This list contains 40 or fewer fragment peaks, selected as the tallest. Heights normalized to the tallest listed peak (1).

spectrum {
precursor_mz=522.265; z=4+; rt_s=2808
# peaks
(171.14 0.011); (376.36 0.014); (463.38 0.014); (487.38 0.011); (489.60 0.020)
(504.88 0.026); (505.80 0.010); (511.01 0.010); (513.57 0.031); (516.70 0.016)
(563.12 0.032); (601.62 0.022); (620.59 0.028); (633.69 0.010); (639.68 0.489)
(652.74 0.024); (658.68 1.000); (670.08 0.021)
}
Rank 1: IGGGDTTEHIQTHFESK(+229.16) (65%); alternatively LGGGDTTEHIQTHFESK(+229.16) (30%)
The sequence fits with Ile and with Leu.
Explained peaks, taking the likeliest candidate: [(658.68, "y16+++"), (639.68, "y15+++"), (563.12, "y12+++"), (620.59, "y14+++")]

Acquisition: Biological source: Homo sapiens. Experimental condition: strain: SH-SY5Y; material: cell lysate; extract: streptavidin enrichment of probe-labelled proteins. The peptides come from proteins digested with trypsin. Fragmentation by CID; spectra measured on Orbitrap Fusion Lumos. Fragment masses are of low resolution, good to about 0.5 m/z.